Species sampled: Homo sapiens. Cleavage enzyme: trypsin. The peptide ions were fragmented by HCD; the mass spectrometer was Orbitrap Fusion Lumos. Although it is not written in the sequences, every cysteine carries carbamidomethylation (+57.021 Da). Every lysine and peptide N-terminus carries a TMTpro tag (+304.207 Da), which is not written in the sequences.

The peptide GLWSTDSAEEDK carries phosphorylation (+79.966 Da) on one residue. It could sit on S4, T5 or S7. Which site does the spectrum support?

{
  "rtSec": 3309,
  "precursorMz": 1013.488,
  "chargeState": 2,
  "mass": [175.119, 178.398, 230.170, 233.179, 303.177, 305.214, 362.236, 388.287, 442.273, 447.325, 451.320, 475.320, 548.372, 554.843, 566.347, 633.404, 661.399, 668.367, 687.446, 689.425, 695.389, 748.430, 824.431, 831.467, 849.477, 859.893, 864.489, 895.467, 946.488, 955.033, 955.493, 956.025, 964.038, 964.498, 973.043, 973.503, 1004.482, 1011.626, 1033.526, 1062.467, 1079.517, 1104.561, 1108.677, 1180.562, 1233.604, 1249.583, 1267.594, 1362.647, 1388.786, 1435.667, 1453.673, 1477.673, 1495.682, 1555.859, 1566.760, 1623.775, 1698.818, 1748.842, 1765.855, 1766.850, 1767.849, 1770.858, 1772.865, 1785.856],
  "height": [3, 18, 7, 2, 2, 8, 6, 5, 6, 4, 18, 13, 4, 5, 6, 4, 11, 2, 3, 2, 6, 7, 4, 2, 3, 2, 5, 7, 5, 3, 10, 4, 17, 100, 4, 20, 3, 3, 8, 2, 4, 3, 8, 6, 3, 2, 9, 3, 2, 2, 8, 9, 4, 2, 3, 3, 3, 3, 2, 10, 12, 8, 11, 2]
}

b5 at 849.477 and y6 at 1062.467 can be matched with the modification on S7, but not with it on T5. Agreement with b4 at 748.430, b5 at 849.477 and y6 at 1062.467 is found for S7 but not for S4. S7 is the site: GLWSTDS[+79.9663]AEEDK.

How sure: 99%
Ions assigned: 964.50 [b6], 451.32 [y1], 475.32 [b2], 661.40 [b3], 1477.67 [b11-H3PO4], 1267.59 [y9-H3PO4], 305.21 [cleaved tag], 1033.53 [b7-H3PO4], 1453.67 [y10-H3PO4], 895.47 [y5], 748.43 [b4], 362.24 [b1], 566.35 [y2], 695.39 [y3], 1180.56 [y8-H3PO4], 946.49 [b6-H2O], 447.33 [a2], 1079.52 [y7-H3PO4], 824.43 [y4], 633.40 [a3], 849.48 [b5], 1104.56 [b8-H3PO4], 1233.60 [b9-H3PO4], 1004.48 [parent-H2O++], 1362.65 [b10-H3PO4], 1566.76 [y11-H3PO4], 1062.47 [y6], 831.47 [b5-H2O]